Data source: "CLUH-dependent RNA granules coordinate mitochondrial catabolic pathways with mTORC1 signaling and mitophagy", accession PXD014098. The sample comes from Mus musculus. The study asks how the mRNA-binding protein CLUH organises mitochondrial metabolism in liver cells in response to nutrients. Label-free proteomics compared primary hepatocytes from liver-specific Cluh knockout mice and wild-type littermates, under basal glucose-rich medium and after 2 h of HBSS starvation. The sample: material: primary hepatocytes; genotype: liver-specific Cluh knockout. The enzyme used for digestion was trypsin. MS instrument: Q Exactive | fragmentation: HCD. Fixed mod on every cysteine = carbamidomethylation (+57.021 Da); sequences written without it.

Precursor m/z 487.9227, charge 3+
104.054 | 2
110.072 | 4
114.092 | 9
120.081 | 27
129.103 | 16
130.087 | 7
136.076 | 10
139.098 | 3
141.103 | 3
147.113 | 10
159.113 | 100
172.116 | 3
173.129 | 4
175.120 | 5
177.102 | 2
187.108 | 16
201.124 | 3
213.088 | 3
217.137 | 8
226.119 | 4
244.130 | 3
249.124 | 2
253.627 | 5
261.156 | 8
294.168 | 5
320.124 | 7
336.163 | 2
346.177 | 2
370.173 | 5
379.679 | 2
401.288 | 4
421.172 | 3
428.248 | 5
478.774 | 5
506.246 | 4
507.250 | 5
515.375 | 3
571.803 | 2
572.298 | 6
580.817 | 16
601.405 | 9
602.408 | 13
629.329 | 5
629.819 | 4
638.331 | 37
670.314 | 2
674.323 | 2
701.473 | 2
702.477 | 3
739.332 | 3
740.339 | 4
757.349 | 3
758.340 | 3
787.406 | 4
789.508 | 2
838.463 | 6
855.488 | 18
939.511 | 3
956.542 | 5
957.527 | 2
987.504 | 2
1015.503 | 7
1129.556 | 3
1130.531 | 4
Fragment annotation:
104.054,imm M
120.081,imm F
129.103,y1-H2O
130.087,y1-NH3
147.113,y1
159.113,a2
187.108,b2
244.130,y2-NH3
249.124,internal FT
261.156,y2
320.124,internal DGF
346.177,internal FTP
421.172,internal DGFT
428.248,y7^2
478.774,y8^2
572.298,y10-NH3^2
580.817,y10^2
629.329,y11-H2O^2
629.819,y11-NH3^2
638.331,y11^2
838.463,y7-NH3
855.488,y7
939.511,y8-NH3
956.542,y8
Ranking:
#1 SVDGFTPRLPMNK	confident, 99%
Formula: C64H104N18O19S
Calculated monoisotopic mass: 1460.7446 Da
Mass error: +1.2 ppm
Intensity explained: 65%
Backbone bonds with an ion: 6 of 12
From protein: Carbamoyl-phosphate synthase [ammonia], mitochondrial (Cps1, Q8C196)
Location: 819-831
Protein's organism: Mus musculus
Neutral mass: 1460.746 Da